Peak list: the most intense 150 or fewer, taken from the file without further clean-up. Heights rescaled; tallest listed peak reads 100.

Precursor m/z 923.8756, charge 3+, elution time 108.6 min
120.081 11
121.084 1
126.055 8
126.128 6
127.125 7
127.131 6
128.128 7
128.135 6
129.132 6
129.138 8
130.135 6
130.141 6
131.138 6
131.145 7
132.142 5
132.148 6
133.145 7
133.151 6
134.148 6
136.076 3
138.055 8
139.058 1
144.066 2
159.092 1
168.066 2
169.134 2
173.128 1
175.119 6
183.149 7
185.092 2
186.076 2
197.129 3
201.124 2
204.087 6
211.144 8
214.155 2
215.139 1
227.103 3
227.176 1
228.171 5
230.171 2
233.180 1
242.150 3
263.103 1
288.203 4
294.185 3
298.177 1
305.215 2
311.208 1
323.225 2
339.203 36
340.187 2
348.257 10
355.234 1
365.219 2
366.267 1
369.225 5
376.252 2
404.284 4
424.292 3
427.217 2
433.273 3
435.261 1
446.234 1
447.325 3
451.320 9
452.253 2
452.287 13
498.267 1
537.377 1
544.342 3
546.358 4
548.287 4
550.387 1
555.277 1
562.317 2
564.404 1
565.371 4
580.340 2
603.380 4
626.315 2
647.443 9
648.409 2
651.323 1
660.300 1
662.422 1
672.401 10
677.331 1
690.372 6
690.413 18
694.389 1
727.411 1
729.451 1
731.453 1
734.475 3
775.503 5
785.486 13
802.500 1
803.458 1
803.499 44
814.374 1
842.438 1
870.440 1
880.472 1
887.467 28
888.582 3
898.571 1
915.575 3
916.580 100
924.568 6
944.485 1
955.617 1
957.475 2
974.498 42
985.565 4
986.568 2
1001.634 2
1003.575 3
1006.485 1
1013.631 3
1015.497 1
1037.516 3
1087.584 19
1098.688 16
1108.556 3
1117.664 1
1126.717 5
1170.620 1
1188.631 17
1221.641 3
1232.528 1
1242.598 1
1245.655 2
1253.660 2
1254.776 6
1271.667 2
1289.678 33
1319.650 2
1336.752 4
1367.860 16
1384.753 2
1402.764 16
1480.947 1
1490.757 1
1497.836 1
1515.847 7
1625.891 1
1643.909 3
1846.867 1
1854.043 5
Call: (tmtpro)-AGLGSIIPLQLLTTLSPLEMELR
Certainty: confident
Modified residues: a TMTpro tag on the N-terminus
Calculated mass: 2768.6046 Da
Precursor mass error: +0.1 ppm
Matched intensity: 75%
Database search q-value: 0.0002
Precursor neutral mass: 2768.605 Da
Residues whose order the peaks leave open: P17-L18, M20-E21
Peak labels:
tag reporter 126.128
tag reporter 127.125
tag reporter 127.131
tag reporter 128.128
tag reporter 128.135
tag reporter 129.132
tag reporter 129.138
tag reporter 130.135
tag reporter 130.141
tag reporter 131.138
tag reporter 131.145
tag reporter 132.142
tag reporter 132.148
tag reporter 133.145
tag reporter 133.151
tag reporter 134.148
int SI-CO 173.128
y1 175.119
int IP-CO 183.149
int SP 185.092
int LT-H2O 197.129
int SI 201.124
int IP 211.144
int LQ-CO 214.155
int LT 215.139
int II 227.176
int LQ 242.150
y2 288.203
int LSP 298.177
whole tag 305.215
int PLQ 339.203
int PLE 340.187
a1 348.257
int LQL 355.234
b1 376.252
int SPLE 427.217
b2 433.273
int IPLQ 452.287
b3 546.358
y4 548.287
int PLQLL 565.371
b4 603.380
y5-NH3 660.300
b5-H2O 672.401
y5 677.331
b5 690.413
a6 775.503
b6-H2O 785.486
b6 803.499
y7-NH3 870.440
y7 887.467
a7 888.582
b7-H2O 898.571
b7 916.580
y8-NH3 957.475
y8 974.498
b8 1013.631
y9 1087.584
b9 1126.717
y10-H2O 1170.620
y10 1188.631
b10 1254.776
y11-H2O 1271.667
y11 1289.678
b11 1367.860
y12-H2O 1384.753
y12 1402.764
b12 1480.947
y13-H2O 1497.836
y13 1515.847
y14-H2O 1625.891
y14 1643.909
y16 1854.043

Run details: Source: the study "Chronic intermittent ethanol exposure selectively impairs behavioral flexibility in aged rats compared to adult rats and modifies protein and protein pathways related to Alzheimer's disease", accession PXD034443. The analysed material came from Rattus norvegicus. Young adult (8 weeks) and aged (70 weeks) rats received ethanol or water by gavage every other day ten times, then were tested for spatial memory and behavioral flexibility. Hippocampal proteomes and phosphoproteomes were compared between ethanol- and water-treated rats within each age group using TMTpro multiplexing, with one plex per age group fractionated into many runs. Recorded for this sample: material: hippocampus; time: young adult (8 weeks old at start); tmt mix: ethanol gavage and water gavage rats; fraction: 2. The digest was prepared with trypsin. Note that the instrument was Q Exactive HF.